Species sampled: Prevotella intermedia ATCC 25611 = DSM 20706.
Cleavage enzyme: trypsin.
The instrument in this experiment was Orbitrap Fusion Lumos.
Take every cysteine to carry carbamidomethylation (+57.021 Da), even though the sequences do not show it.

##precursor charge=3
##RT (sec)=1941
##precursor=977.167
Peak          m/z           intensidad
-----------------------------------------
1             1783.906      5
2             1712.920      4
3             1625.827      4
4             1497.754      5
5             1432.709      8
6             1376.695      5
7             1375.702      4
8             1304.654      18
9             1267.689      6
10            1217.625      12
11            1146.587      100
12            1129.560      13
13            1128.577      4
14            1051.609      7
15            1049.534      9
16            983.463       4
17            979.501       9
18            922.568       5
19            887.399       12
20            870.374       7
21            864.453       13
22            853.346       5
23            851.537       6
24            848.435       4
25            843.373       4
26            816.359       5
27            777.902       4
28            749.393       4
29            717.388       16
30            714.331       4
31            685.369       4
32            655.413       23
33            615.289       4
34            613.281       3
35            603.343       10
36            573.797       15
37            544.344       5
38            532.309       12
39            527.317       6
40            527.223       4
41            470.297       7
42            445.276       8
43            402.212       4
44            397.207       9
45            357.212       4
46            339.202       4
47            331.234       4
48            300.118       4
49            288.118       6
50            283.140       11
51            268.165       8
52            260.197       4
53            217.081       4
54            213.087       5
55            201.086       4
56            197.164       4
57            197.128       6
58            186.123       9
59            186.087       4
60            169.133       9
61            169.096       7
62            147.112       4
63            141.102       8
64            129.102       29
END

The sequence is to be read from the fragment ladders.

The precursor's neutral mass is 2928.479 Da, given m/z 977.167 and charge 3+.

With water plus a proton (19.018) as the starting point, the y ladder from the C-terminus reads:
y1 147.112: +128.094 = K
y2 260.197: +113.085 = L/I
y3 331.234: +71.037 = A
y4 445.276: +114.042 = N
y5 532.309: +87.033 = S
y6 603.343: +71.034 = A
y7 717.388: +114.045 = N
y8 864.453: +147.065 = F
y10 1049.534: +185.081 = tentatively A + N, or G + Q, order unknown
y11 1146.587: +97.053 = P
y12 1217.625: +71.038 = A
y13 1304.654: +87.029 = S
y14 1375.702: +71.048 = A
y15 1432.709: +57.007 = G
Delta mass, final y ion to intact peptide (MH+): 1496.78 = a stretch of undetermined residues

The b ladder begins at 1.007 (a proton) and is read from the N-terminus:
b ion 357.212: +356.205 = a stretch of undetermined residues
b ion 470.297: +113.085 = L/I
b ion 527.317: +57.020 = G
b ion 655.413: +128.096 = K
b ion 851.537: +196.124 = tentatively P + V, order unknown
b ion 922.568: +71.031 = A
b ion 1051.609: +129.041 = E
b ion 1267.689: +216.080 = tentatively D + T, or E + S, order unknown
b ion 1625.827: +358.138 = a stretch of undetermined residues
b ion 1783.906: +158.079 = tentatively A + S, or G + T, order unknown

Across the two ladders, b 1267.689 to the complement of y 1432.709: 230.10 = tentatively E + T, or M + V, order unknown

What the steps support is [356.205]LGK[196.124]AE[216.080][230.10]GASAP[185.081]FNASNALK; they leave the rest open. Mass does not tell L from I, so L stands for either.

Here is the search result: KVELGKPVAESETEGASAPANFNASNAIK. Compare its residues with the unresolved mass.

356.205: KVE, 356.206 by calculation
196.124: PV, 196.121 by calculation
216.080: SE, 216.075 by calculation
230.10: TE, 230.090 by calculation
185.081: AN, 185.080 by calculation
Its calculated mass is 2928.483 Da, and the precursor gives 2928.479.

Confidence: almost certain
Peaks accounted for: 129.102 y1-H2O; 141.102 internal AP-CO; 147.112 y1; 169.096 internal AP; 169.133 internal PV-CO; 186.087 internal AN; 186.123 internal GK; 197.128 internal PV; 201.086 internal AE; 217.081 internal ES; 260.197 y2; 268.165 internal PVA; 283.140 internal PAN; 288.118 internal AES; 331.234 y3; 339.202 b3-H2O; 357.212 b3; 397.207 internal PVAE; 445.276 y4; 470.297 b4; 527.317 b5; 532.309 y5; 573.797 y11++; 603.343 y6; 613.281 internal PVAESE; 615.289 internal PANFNA; 655.413 b6; 717.388 y7; 749.393 b14++; 777.902 b15++; 851.537 b8; 864.453 y8; 922.568 b9; 1049.534 y10; 1051.609 b10; 1128.577 y11-H2O; 1129.560 y11-NH3; 1146.587 y11; 1217.625 y12; 1267.689 b12; 1304.654 y13; 1375.702 y14; 1376.695 y14 13C; 1432.709 y15; 1625.827 b16; 1783.906 b18